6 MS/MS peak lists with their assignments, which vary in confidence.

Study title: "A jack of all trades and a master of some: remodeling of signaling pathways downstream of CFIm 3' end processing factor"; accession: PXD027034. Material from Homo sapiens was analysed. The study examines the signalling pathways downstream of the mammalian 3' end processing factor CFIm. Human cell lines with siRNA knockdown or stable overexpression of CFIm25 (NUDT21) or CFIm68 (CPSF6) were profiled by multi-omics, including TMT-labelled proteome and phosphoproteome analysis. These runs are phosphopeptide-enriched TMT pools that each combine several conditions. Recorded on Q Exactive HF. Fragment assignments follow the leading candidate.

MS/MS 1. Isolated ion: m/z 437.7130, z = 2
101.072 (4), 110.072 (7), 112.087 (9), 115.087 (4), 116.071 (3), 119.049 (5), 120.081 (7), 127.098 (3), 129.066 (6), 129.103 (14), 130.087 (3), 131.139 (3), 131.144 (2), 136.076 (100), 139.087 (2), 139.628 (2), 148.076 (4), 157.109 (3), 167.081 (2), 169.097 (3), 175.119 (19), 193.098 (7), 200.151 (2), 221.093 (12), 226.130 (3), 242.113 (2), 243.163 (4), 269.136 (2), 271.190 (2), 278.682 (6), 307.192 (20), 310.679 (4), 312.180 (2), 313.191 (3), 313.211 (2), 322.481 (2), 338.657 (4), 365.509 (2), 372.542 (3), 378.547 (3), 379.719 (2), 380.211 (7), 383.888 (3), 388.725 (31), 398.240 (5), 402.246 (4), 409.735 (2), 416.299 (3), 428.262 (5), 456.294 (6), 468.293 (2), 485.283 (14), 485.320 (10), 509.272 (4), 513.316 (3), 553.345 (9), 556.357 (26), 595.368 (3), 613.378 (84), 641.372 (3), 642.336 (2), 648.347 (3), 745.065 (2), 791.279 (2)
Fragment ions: 175.119 (y1), 157.109 (y1-H2O), 485.283 (y5-H3PO4), 613.378 (y6-H3PO4), 307.192 (y6-H3PO4 2+), 388.725 (p-H3PO4 2+), 101.072 (int GA-CO), 129.066 (int GA), 112.087 (R-NH3 immonium), 136.076 (Y immonium)
Possible sequences:
1. YKIGAS[Phospho]R (0.95)
Mods: phosphorylation on S6; Mass error: +0.5 ppm; Protein: Zinc finger protein 518A (ZNF518A, Q6AHZ1)

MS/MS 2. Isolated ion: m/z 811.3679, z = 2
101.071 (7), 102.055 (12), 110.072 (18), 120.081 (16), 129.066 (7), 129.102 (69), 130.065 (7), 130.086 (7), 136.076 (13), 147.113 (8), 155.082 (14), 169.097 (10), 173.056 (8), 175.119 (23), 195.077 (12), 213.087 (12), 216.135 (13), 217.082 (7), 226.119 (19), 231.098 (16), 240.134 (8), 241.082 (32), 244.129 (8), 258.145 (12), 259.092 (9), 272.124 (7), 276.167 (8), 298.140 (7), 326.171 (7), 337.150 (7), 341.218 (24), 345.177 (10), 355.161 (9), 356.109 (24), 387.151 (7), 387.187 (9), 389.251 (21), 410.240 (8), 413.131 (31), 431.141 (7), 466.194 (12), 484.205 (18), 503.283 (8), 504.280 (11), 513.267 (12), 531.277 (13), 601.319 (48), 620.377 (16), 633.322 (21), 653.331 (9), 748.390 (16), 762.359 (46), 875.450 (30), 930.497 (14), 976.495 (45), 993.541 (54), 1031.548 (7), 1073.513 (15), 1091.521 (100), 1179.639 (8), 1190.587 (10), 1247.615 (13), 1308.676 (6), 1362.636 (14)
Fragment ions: none
Possible sequences: none found

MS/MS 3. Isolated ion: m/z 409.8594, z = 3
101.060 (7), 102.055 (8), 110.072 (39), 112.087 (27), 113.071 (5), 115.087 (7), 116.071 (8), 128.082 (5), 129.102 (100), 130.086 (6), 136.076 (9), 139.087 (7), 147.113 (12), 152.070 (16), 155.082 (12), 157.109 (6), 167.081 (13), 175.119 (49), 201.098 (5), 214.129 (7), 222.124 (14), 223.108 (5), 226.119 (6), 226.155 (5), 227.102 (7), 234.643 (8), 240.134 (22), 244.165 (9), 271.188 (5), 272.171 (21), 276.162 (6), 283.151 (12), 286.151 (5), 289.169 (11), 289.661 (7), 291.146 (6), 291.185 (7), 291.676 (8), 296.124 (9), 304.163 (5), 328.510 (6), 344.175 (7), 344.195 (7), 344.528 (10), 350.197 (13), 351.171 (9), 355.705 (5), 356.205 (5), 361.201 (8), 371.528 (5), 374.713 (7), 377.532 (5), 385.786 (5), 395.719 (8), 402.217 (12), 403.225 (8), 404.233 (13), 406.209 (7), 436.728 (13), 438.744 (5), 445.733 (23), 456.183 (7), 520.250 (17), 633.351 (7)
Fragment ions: none
Possible sequences: none found

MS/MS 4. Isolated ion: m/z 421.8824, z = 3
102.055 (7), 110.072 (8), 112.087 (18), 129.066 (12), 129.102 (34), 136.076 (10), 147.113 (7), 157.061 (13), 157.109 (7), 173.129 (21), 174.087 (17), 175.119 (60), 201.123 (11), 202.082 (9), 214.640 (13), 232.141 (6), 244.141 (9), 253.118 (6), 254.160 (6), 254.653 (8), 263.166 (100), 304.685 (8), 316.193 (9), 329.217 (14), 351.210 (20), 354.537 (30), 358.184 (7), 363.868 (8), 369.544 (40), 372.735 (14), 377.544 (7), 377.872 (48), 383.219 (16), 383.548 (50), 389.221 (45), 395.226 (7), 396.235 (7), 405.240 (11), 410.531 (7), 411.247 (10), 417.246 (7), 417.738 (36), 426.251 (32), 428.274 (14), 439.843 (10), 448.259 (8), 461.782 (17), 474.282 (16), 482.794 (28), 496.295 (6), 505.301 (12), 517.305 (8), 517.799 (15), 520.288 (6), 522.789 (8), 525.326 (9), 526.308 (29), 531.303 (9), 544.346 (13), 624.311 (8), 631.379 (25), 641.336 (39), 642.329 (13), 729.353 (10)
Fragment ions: 175.119 (y1), 428.274 (y3), 214.640 (y3 2+), 525.326 (y4), 263.166 (y4 2+), 202.082 (b2), 157.109 (y1-H2O), 411.247 (y3-NH3), 254.653 (y4-NH3 2+), 304.685 (y5-H3PO4 2+), 426.251 (y7-H3PO4 2+), 482.794 (y8-H3PO4 2+), 526.308 (y9-H3PO4 2+), 641.336 (b6-H3PO4), 174.087 (a2), 389.221 (p-H3PO4 3+), 351.210 (int PPR), 112.087 (R-NH3 immonium), 642.329 (b6-H3PO4 iso1)
Possible sequences:
1. NSISRT[Phospho]PPRR (0.95)
Mods: phosphorylation on T6; Mass error: +0.7 ppm; Protein: Katanin p80 WD40 repeat-containing subunit B1 (KATNB1, Q9BVA0)

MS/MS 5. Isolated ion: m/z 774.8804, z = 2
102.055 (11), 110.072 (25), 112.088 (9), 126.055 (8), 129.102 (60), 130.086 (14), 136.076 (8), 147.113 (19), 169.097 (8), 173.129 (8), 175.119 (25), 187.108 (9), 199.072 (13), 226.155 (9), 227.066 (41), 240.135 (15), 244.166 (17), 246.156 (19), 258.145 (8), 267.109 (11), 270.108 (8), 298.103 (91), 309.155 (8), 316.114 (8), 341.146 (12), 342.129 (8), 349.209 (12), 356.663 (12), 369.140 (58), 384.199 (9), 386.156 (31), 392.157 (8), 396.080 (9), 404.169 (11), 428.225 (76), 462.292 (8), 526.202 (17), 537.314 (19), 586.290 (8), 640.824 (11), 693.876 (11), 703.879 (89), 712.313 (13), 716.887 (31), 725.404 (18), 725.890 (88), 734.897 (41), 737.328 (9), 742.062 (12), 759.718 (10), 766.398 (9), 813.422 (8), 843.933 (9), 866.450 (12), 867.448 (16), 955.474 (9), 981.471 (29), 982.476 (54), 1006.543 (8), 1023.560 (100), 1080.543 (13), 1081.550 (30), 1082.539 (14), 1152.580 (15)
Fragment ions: none
Possible sequences: not identified

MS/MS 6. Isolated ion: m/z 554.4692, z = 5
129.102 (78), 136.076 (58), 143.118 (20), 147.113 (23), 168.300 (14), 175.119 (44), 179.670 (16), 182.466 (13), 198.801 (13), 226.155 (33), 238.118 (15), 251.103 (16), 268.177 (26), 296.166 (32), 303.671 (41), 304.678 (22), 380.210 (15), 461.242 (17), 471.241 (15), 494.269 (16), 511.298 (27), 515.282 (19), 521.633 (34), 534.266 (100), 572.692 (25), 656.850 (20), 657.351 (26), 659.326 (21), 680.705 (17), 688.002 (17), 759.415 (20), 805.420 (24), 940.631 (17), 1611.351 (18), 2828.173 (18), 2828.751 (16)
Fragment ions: none
Possible sequences: no peptide assigned